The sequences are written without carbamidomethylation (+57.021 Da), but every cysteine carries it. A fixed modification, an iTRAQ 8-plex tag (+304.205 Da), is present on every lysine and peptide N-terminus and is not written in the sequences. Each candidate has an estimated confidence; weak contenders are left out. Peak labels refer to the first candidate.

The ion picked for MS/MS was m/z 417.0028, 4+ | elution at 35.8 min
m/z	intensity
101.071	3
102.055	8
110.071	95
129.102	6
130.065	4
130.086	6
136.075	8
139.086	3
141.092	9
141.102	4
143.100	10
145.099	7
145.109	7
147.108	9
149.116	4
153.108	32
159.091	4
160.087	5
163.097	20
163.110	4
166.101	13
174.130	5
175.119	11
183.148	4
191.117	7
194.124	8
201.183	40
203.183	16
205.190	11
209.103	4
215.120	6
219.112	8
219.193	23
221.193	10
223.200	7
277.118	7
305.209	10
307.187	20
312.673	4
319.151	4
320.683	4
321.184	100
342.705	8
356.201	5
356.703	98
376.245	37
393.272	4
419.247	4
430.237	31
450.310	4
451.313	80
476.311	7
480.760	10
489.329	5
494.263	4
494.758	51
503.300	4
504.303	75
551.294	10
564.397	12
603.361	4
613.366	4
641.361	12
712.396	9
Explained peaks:
- y1 +K, 451.313
- y2 +L, 564.397
- b1 +A, 376.245
- b2 +Q, 504.303
- b3 +H, 641.361
- b3++, 321.184
- b4 +A, 712.396
- b4++, 356.703
- b5++ +F, 430.237
- b6++ +E, 494.758
- b7++ +L, 551.294
- b3-NH3++, 312.673
- a2, 476.311
- a3, 613.366
- int AF-CO, 191.117
- int HA, 209.103
- int AF, 219.112
- int FE, 277.118
- imm(Q), 101.071
- imm(E), 102.055
- imm(H), 110.071
- tag ion, 305.209
Proposed sequence: AQHAFELLK
Probability: 0.99
PTMs: only the fixed ones | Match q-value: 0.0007 | Precursor neutral mass: 1663.982 Da

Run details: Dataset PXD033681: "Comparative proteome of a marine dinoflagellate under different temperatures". Taxon: Prorocentrum donghaiense. Recorded for this sample: material: cells; medium: K medium in filtered seawater (30 psu); itraq mix: 19, 22, 25 and 28 °C, two biological replicates each. The protease here was trypsin. Tandem mass spectra were obtained on Q Exactive by means of HCD fragmentation.